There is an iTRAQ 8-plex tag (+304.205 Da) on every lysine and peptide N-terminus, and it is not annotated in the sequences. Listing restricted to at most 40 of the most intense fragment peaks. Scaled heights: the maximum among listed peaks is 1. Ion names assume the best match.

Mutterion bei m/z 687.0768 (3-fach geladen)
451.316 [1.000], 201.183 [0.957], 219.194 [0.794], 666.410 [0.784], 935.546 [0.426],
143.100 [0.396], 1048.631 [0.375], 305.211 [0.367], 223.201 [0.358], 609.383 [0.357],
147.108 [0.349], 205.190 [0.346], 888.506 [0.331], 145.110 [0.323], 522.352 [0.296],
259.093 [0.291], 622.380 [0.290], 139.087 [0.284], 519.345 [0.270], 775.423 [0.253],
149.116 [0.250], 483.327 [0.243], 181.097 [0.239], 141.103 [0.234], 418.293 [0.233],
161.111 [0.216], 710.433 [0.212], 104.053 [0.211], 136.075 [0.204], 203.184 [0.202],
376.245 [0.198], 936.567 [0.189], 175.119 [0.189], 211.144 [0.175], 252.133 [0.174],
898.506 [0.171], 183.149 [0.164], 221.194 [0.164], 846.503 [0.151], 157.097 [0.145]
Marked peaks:
305.21	cleaved tag
451.32	y(1)
519.35	b(2)
522.35	y(2)
609.38	y(3)
666.41	b(3)
710.43	y(4)
846.50	b(5)-H2O
898.51	y(6)
935.55	b(6)
1048.63	b(7)
Peptide: TLFPTALISTTSAK (0.98)
Mods: only the fixed ones
Molecular formula: C80[13C]14H159N21[15N]2O27
Calculated mass: 2058.2186 Da
Precursor error: -4.9 ppm
Bond coverage: 9 of 13
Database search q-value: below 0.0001
Taxon: Acanthochromis polyacanthus
Observed mass: 2058.209 Da
Residues the ladder does not order: T1-L2, P4-A6, S9-T10

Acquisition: Taxonomy: Acanthochromis polyacanthus. For digestion, trypsin was used. Run on Q Exactive HF.